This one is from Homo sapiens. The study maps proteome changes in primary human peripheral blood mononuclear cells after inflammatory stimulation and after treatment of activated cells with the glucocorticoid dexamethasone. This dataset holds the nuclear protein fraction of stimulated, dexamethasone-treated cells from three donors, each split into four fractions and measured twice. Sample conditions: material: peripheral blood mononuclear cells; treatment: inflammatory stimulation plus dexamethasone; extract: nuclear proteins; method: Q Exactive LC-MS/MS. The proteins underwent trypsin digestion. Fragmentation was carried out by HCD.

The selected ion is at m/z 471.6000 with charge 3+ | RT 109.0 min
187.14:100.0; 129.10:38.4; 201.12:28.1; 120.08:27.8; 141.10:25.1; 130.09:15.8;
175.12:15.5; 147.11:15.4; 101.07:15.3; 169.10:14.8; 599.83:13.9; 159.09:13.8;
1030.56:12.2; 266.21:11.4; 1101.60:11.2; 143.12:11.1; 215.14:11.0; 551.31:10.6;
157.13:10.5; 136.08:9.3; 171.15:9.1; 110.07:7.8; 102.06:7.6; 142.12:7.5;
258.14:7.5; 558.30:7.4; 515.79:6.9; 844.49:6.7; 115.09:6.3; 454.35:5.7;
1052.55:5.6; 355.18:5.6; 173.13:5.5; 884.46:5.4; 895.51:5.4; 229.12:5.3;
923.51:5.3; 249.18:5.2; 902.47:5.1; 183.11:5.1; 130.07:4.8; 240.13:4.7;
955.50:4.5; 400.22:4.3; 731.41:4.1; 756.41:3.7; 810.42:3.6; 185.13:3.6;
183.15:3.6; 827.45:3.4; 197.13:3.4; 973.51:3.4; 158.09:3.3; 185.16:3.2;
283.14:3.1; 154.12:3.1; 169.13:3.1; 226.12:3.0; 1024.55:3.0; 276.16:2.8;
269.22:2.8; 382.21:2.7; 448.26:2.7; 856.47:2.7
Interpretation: TLPAWIREGLEK, probability 0.99
Molecular formula: C65H105N17O18 | Precursor error: -3.0 ppm | Cleavages seen: 8 of 11 | Protein match: Arginine/serine-rich protein PNISR (PNISR, Q8TF01) | Location: 231-242 | Organism: Homo sapiens | Measured neutral mass: 1411.778 Da | Stretches of unproven order: T1-L2, R7-G9
Marked peaks: 187.14 (a(2)), 129.10 (y(1)-18), 130.09 (y(1)-17), 147.11 (y(1)), 599.83 (y(10)^2), 159.09 (imm W), 1030.56 (y(8)), 1101.60 (y(9)), 215.14 (b(2)), 551.31 (y(9)^2), 102.06 (imm E), 258.14 (y(2)-18), 515.79 (y(8)^2), 844.49 (y(7)), 355.18 (PAW internal), 130.07 (y(2)-17^2), 400.22 (y(10)^3), 731.41 (y(6)), 197.13 (b(2)-18), 1024.55 (b(9)), 276.16 (y(2))